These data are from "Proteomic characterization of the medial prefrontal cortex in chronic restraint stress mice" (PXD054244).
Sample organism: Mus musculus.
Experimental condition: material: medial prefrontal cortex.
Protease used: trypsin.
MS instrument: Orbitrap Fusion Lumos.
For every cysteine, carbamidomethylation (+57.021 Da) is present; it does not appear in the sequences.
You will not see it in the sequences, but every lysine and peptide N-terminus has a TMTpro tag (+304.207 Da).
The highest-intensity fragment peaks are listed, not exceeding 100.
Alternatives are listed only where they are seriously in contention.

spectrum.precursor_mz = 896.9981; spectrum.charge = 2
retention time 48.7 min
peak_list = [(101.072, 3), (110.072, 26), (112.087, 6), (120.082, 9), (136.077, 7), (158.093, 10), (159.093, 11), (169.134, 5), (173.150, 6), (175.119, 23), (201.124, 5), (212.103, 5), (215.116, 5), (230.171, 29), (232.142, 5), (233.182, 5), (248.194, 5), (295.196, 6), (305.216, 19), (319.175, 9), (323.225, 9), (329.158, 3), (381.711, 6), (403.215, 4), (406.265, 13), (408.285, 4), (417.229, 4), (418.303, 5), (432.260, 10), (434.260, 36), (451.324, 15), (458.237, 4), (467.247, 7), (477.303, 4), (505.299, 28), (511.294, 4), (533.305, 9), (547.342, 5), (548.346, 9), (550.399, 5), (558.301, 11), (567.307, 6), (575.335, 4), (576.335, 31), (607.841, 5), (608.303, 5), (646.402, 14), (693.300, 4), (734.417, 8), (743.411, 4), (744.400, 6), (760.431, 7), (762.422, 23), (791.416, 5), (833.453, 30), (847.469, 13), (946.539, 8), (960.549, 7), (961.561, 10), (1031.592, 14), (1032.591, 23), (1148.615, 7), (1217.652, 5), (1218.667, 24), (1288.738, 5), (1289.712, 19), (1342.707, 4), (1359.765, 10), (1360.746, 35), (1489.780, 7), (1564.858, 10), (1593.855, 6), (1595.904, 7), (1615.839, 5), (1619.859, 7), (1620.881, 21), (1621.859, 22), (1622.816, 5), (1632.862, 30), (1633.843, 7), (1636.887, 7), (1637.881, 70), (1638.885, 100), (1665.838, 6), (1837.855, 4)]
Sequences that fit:
  EAAWAISNLTISGR (confidence 0.99)
Chemical formula: C73[13C]7H130N20[15N]2O24
Monoisotopic mass: 1791.9804 Da
Share of listed intensity explained: 33%
Cleavages seen: 12 of 13
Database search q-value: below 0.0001
Precursor neutral mass: 1791.982 Da
Residues the ladder does not order: N8-L9
Peak assignments:
175.12: y1
232.14: y2
319.18: y3
432.26: y4
533.31: y5
760.43: y7
847.47: y8
960.55: y9
1031.59: y10
434.26: b1
505.30: b2
576.34: b3
762.42: b4
833.45: b5
946.54: b6
158.09: y1-NH3
215.12: y2-NH3
743.41: y7-NH3
744.40: b4-H2O
406.27: a1
477.30: a2
548.35: a3
734.42: a4
112.09: imm R-NH3
159.09: imm W
305.22: cleaved tag